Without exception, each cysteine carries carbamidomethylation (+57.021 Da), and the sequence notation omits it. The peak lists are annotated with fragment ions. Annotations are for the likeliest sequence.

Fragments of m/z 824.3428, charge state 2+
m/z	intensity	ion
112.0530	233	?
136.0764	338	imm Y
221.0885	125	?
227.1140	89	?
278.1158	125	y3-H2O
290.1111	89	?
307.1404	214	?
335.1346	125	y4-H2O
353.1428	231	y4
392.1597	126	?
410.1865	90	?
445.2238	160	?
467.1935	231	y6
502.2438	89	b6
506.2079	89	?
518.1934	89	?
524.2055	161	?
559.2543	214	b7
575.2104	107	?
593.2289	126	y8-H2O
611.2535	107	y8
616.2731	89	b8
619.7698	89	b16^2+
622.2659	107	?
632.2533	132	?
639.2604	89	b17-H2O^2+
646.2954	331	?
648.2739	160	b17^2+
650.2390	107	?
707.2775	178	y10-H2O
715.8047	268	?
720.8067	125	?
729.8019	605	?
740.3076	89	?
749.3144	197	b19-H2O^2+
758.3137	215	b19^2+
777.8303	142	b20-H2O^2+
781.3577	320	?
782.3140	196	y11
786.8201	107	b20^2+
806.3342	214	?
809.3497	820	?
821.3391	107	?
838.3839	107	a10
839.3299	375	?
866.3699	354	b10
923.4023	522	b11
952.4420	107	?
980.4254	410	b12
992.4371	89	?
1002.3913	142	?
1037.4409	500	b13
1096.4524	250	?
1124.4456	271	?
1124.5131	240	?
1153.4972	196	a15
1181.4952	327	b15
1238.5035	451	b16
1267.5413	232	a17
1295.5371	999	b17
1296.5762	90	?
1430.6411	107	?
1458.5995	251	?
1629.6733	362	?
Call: GSRGGSGGSYGGGGSGGGYGG
Posterior probability: 95%
Chemical formula: C64H94N24O28 | Precursor mass error: +2.5 ppm | Precursor neutral mass: 1646.671 Da

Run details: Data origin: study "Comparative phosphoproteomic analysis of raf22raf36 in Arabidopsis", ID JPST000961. The sample under study is from Arabidopsis thaliana. The sample was digested using trypsin. MS instrument: TripleTOF 5600.